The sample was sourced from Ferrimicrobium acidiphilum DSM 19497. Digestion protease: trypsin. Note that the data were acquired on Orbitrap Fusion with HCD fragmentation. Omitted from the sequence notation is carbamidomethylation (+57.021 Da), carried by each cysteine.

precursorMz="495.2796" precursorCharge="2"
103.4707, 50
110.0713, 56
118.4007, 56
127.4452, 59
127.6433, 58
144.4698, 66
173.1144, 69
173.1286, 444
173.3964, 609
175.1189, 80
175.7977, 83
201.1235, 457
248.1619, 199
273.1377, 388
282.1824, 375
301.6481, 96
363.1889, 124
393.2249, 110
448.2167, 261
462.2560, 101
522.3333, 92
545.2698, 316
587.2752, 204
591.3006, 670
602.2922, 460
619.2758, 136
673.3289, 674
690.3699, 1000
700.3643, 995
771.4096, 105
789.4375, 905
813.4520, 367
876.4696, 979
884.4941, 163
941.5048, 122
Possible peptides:
1) LSVVEVDTK [0.99]
Mods: none; Formula: C43H76N10O16; Calculated monoisotopic mass: 988.5441 Da; Precursor mass error: +0.6 ppm; Backbone bonds with an ion: 7 of 8; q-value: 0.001; Source protein: Carbon monoxide dehydrogenase large chain (cutL4, A0A0D8FQ56); Protein positions: 615-623; Peptide ends: one end was not made by the enzyme
Fragment matches:
690.3699	y6
876.4696	y8
789.4375	y7
591.3006	y5
201.1235	b2
173.1286	a2
282.1824	b3-H2O
248.1619	y2
363.1889	y3
462.2560	y4